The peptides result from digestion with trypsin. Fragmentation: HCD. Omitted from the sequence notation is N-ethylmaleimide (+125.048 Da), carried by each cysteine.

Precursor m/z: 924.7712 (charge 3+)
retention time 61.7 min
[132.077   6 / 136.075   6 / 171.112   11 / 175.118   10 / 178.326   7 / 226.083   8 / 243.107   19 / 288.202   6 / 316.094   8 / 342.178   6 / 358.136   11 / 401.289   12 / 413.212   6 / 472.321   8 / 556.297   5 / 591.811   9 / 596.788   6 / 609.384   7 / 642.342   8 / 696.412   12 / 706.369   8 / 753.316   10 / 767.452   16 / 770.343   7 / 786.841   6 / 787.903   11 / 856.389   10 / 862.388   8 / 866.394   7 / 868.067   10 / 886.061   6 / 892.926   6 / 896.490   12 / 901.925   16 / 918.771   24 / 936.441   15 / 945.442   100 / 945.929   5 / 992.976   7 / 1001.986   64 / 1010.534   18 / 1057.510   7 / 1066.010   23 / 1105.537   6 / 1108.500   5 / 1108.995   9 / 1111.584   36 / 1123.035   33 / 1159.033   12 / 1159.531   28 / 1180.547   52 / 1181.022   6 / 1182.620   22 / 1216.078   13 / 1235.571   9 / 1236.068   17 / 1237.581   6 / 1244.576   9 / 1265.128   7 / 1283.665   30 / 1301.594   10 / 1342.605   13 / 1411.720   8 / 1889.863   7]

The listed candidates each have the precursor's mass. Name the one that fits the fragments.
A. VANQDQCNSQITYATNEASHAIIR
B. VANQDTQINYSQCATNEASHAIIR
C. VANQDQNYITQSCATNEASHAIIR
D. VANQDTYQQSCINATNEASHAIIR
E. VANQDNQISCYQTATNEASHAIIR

E = VANQDNQISCYQTATNEASHAIIR.

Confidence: 0.99
Explained peaks: 945.442 -> y(16)++; 1001.986 -> y(17)++; 1180.547 -> y(20)++; 1111.584 -> y(10); 1123.035 -> y(19)++; 1283.665 -> y(12); 918.771 -> precursor-H2O+++; 1066.010 -> y(18)++; 1182.620 -> y(11); 243.107 -> int. NQ; 1010.534 -> y(9); 1236.068 -> y(21)-NH3++; 767.452 -> y(7); 901.925 -> y(15)++; 936.441 -> y(16)-H2O++; 401.289 -> y(3); 696.412 -> y(6); 896.490 -> y(8); 787.903 -> y(14)++; 358.136 -> int. NQD; 171.112 -> b(2); 868.067 -> y(22)+++; 175.118 -> y(1); 1301.594 -> y(22)++; 753.316 -> b(7)-NH3; 591.811 -> y(11)++; 1244.576 -> y(21)++; 1235.571 -> y(21)-H2O++; 472.321 -> y(4); 642.342 -> y(12)++; 1411.720 -> y(13); 706.369 -> y(13)++; 316.094 -> int. SC; 1057.510 -> y(18)-NH3++; 866.394 -> b(8)-NH3; 992.976 -> y(17)-H2O++; 770.343 -> b(7); 1889.863 -> y(16); 609.384 -> y(5); 413.212 -> b(4); 892.926 -> y(15)-H2O++; 136.075 -> imm Y; 288.202 -> y(2); 556.297 -> y(10)++